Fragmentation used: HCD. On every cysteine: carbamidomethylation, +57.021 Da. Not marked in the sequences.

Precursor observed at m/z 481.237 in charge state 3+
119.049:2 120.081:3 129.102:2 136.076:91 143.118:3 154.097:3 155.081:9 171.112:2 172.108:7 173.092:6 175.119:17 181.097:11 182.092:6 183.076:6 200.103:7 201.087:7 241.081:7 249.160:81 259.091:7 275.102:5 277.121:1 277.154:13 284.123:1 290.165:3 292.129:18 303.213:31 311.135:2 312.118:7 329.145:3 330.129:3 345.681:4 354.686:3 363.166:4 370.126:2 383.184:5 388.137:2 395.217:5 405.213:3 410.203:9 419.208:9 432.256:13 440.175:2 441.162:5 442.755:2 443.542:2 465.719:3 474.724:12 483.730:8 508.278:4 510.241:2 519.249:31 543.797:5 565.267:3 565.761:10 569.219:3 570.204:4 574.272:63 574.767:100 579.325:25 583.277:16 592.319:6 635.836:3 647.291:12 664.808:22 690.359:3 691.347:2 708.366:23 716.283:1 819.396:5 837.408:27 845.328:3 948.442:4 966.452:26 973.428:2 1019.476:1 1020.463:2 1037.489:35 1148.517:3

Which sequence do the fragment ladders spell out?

Precursor at m/z 481.237 and 3+, hence neutral mass 1440.689 Da.

Reading from the C-terminal end, the y series starts at water plus a proton (19.018):
y1 175.119: +156.101 = R
y2 303.213: +128.094 = K
y3 432.256: +129.043 = E
y4 579.325: +147.069 = F
y5 708.366: +129.041 = E
y6 837.408: +129.042 = E
y7 966.452: +129.044 = E
y8 1037.489: +71.037 = A
Beyond the last y ion, up to the whole peptide (MH+): 404.21 = a gap that this step does not resolve

The b-ion series, read from the N-terminus, with a start of 1.007 (one proton):
b2 277.154: +276.147 = a gap consistent with L/I + Y
b3 405.213: +128.059 = Q

Sequence with mass gaps: <gap 276.147>QAEEEFEKR.

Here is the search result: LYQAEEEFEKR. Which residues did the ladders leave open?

LY accounts for the 276.147 gap (calc. 276.147).
Its calculated mass is 1440.689 Da, and the precursor gives 1440.689.

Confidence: very strong, 99%
Peak identities:
120.081 → F immonium
136.076 → Y immonium
172.108 → internal QA-CO
173.092 → internal AE-CO
175.119 → y1
183.076 → internal AE-H2O
200.103 → internal QA
201.087 → internal AE
241.081 → internal EE-H2O
249.160 → a2
259.091 → internal EE
277.154 → b2
290.165 → y4(2+)
292.129 → internal YQ
303.213 → y2
311.135 → internal QAE-H2O
312.118 → internal AEE-H2O
329.145 → internal QAE
330.129 → internal AEE
345.681 → y5-H2O(2+)
354.686 → y5(2+)
363.166 → internal YQA
370.126 → internal EEE-H2O
388.137 → internal EEE
405.213 → b3
410.203 → y6-H2O(2+)
419.208 → y6(2+)
432.256 → y3
443.542 → y10(3+)
474.724 → y7-H2O(2+)
483.730 → y7(2+)
510.241 → y8-H2O(2+)
519.249 → y8(2+)
574.272 → y9-H2O(2+)
574.767 → y9-NH3(2+)
579.325 → y4
583.277 → y9(2+)
664.808 → y10(2+)
690.359 → y5-H2O
708.366 → y5
819.396 → y6-H2O
837.408 → y6
948.442 → y7-H2O
966.452 → y7
1019.476 → y8-H2O
1020.463 → y8-NH3
1037.489 → y8
1148.517 → y9-NH3